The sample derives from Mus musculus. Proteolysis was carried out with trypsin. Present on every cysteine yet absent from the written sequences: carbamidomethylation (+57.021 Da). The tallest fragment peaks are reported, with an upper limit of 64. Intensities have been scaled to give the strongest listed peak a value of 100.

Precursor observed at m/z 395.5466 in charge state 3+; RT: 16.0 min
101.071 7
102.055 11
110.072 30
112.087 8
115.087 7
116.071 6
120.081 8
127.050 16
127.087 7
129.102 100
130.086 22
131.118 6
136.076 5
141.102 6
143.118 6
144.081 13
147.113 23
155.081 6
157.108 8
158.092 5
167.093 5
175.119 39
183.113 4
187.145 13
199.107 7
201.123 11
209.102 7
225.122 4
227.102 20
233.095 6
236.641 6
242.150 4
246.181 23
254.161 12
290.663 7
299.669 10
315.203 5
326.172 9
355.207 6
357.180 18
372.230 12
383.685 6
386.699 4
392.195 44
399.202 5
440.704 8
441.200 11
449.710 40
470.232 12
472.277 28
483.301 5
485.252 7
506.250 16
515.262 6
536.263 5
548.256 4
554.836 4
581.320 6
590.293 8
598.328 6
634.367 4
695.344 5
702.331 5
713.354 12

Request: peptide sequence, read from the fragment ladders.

Precursor m/z 395.5466, charge 3+, neutral mass 1183.618 Da.

y ladder from the C-terminus, baseline water + proton = 19.018:
y1 147.113: +128.095 = K
y2 246.181: +99.068 = V
y4 472.277: +226.096 = a gap, perhaps E + P
y6 702.331: +230.054 = maybe D + D
Intact peptide (MH+) less the final y ion: 482.29 = a gap, left open

The b series is read from the N-terminus and starts from a proton (1.007):
b2 254.161: +253.154 = a gap, perhaps P + R
b3 355.207: +101.046 = T
b4 483.301: +128.094 = K
b5 598.328: +115.027 = D
b6 713.354: +115.026 = D

Combined: [253.154]TKDD[226.096]VK. These steps give only the mass of each gap.

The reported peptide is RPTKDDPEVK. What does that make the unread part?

253.154: RP, 253.154 by calculation
226.096: PE, 226.095 by calculation
Total: 1183.620 Da calculated, 1183.618 Da from the precursor.

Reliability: 0.99
Ions assigned:
* 147.113 = y1
* 246.181 = y2
* 472.277 = y4
* 236.641 = y4^2
* 702.331 = y6
* 254.161 = b2
* 355.207 = b3
* 483.301 = b4
* 598.328 = b5
* 299.669 = b5^2
* 713.354 = b6
* 357.180 = b6^2
* 470.232 = b8^2
* 129.102 = y1-18
* 130.086 = y1-17
* 506.250 = y9-17^2
* 290.663 = b5-18^2
* 695.344 = b6-18
* 326.172 = internal PEV
* 441.200 = internal DPEV
* 102.055 = immonium E
* 112.087 = immonium R-17